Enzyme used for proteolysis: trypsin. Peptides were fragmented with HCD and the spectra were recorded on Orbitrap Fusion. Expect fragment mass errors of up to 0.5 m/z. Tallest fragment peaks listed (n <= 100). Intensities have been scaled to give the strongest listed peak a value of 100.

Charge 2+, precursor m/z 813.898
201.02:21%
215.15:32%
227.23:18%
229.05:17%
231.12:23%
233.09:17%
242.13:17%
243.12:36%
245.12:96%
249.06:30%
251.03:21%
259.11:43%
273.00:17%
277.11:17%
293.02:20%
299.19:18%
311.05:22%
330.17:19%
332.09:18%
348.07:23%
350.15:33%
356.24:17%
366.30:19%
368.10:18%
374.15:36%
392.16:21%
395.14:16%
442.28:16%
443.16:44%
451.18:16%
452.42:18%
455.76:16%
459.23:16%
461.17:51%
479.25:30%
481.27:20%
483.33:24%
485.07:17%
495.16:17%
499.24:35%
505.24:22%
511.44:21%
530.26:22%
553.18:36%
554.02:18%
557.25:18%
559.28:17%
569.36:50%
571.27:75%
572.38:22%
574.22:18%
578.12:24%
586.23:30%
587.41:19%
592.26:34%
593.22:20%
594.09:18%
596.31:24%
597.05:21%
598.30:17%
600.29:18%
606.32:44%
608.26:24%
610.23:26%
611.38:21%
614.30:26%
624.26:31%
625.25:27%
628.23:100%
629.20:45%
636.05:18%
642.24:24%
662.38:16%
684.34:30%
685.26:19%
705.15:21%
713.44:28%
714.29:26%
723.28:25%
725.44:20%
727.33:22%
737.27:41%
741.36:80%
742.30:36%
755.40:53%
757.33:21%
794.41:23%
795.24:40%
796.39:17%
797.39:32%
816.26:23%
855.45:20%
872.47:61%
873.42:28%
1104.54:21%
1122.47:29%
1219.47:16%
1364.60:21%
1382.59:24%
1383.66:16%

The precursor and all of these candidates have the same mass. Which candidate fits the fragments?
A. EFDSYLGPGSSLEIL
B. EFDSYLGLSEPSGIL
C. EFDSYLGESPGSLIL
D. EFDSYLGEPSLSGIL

Answer: A
Matched fragment ions of the b and y series: 10 for A, 8 for B, 8 for C and 8 for D.

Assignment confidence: 99%
What each peak is: 245.12 y2; 872.47 y9; 755.40 b6; 461.17 b4-H2O; 259.11 b2-H2O; 737.27 b6-H2O; 374.15 y3; 624.26 b5-H2O; 479.25 b4; 249.06 a2; 1122.47 b11-H2O; 873.42 y9 iso1; 614.30 a5; 642.24 b5; 1382.59 b13; 794.41 b7-H2O; 727.33 a6; 392.16 b3; 1364.60 b13-H2O; 574.22 y5; 227.23 y2-H2O; 277.11 b2; 356.24 y3-H2O; 451.18 a4; 1383.66 b13 iso1